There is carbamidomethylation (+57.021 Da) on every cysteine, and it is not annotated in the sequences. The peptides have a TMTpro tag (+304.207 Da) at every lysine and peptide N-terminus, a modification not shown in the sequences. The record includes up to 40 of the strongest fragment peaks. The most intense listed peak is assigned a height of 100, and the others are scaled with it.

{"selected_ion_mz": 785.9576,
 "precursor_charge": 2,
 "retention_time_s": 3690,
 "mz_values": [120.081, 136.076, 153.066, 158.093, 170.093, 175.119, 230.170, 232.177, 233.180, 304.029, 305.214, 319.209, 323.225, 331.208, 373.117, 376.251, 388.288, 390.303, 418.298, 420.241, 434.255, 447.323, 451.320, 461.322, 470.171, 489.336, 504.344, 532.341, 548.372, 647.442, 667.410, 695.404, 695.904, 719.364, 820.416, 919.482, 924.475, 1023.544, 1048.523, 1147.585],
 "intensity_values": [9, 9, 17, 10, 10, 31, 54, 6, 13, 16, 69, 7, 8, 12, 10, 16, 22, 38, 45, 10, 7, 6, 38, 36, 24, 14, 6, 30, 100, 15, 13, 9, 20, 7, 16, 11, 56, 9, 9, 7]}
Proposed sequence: INYGGDVPK (99%)
PTMs: only the fixed ones | Molecular formula: C59[13C]14H117N13[15N]4O20 | Calculated mass: 1569.9012 Da | Error: -0.3 ppm | Bonds covered: 6 of 8 | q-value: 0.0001 | Observed mass: 1569.901 Da | Order not fixed by the main ion series: G4-D6
Assigned peaks: y2 = 548.37, whole tag = 305.21, b6 = 924.48, b1 = 418.30, y1 = 451.32, a1 = 390.30, b2 = 532.34, y3 = 647.44, a3 = 667.41, b7 = 1023.54, b3 = 695.40, imm(Y) = 136.08, a2 = 504.34

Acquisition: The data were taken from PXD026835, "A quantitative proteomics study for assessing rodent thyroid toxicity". Origin (species): Rattus norvegicus. Sample details: strain: Wistar (RjHan:WI), male; material: liver; fraction: 2. Digested with trypsin. Instrument = Q Exactive HF; fragmentation = HCD.